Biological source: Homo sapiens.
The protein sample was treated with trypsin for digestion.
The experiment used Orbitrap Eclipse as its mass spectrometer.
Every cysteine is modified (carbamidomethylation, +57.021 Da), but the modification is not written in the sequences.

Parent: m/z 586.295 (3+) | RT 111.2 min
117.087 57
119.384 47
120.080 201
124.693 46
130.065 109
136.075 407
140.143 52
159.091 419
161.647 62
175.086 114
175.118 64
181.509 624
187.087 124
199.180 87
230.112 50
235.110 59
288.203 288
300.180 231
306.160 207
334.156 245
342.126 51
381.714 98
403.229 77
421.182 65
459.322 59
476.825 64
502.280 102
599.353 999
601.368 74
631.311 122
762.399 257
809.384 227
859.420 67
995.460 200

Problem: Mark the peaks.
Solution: 175.118: y_1 +R, 288.203: y_2 +L, 403.229: y_3 +D, 599.353: y_5 +PV, 300.180: y_5++, 381.714: y_6++ +Y, 809.384: b_6, 995.460: b_7 +W, 120.080: b_2-H2O++, 306.160: internal FW-CO, 334.156: internal FW, 136.075: Imm-Y, 159.091: Imm-W

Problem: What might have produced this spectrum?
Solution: {"KQEFEFWYPVDLR": "high"}

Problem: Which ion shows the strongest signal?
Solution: mz=599.353; ion=y_5; description=the last 5 residues (PVDLR), charge 1+